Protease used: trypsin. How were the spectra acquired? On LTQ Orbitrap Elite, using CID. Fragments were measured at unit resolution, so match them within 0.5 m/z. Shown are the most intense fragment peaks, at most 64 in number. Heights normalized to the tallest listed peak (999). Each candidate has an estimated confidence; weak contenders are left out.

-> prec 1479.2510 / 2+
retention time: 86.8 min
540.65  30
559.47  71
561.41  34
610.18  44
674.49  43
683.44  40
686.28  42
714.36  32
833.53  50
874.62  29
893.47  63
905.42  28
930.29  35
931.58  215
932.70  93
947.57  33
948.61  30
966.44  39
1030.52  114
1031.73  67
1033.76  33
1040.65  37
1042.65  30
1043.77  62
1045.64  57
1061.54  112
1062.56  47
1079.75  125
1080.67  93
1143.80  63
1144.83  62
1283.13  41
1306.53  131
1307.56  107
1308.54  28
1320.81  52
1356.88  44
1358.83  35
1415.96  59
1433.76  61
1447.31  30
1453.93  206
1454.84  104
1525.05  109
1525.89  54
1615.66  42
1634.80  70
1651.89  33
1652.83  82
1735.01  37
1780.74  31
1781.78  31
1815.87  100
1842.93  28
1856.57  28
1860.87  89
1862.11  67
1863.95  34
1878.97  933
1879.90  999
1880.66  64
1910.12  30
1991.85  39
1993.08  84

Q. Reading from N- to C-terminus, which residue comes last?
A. K (lysine).

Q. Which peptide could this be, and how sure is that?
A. M(ox)VFAGELDSLPEQAFYLVGSIDEVIAK (prob. 0.99)

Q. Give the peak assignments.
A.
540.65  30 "?"
559.47  71 "y5"
561.41  34 "?"
610.18  44 "?"
674.49  43 "y6"
683.44  40 "?"
686.28  42 "?"
714.36  32 "?"
833.53  50 "?"
874.62  29 "y8"
893.47  63 "?"
905.42  28 "?"
930.29  35 "?"
931.58  215 "y9"
932.70  93 "y9+i"
947.57  33 "?"
948.61  30 "?"
966.44  39 "b9"
1030.52  114 "y10"
1031.73  67 "?"
1033.76  33 "?"
1040.65  37 "?"
1042.65  30 "?"
1043.77  62 "?"
1045.64  57 "?"
1061.54  112 "b10-H2O"
1062.56  47 "b10-H2O+i"
1079.75  125 "b10"
1080.67  93 "b10+i"
1143.80  63 "y11"
1144.83  62 "?"
1283.13  41 "?"
1306.53  131 "y12"
1307.56  107 "y12+i"
1308.54  28 "?"
1320.81  52 "?"
1356.88  44 "?"
1358.83  35 "?"
1415.96  59 "?"
1433.76  61 "b13"
1447.31  30 "?"
1453.93  206 "y13"
1454.84  104 "y13+i"
1525.05  109 "y14"
1525.89  54 "y14+i"
1615.66  42 "?"
1634.80  70 "b15-NH3"
1651.89  33 "b15"
1652.83  82 "y15"
1735.01  37 "?"
1780.74  31 "?"
1781.78  31 "?"
1815.87  100 "?"
1842.93  28 "?"
1856.57  28 "?"
1860.87  89 "y17-H2O"
1862.11  67 "?"
1863.95  34 "?"
1878.97  933 "y17"
1879.90  999 "y17+i"
1880.66  64 "?"
1910.12  30 "b17-H2O"
1991.85  39 "?"
1993.08  84 "?"

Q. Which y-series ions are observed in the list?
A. y5, y6, y8, y9, y10, y11, y12, y13, y14, y15 and y17.

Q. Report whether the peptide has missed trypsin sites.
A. No missed sites.

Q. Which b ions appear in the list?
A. b9, b10, b13 and b15.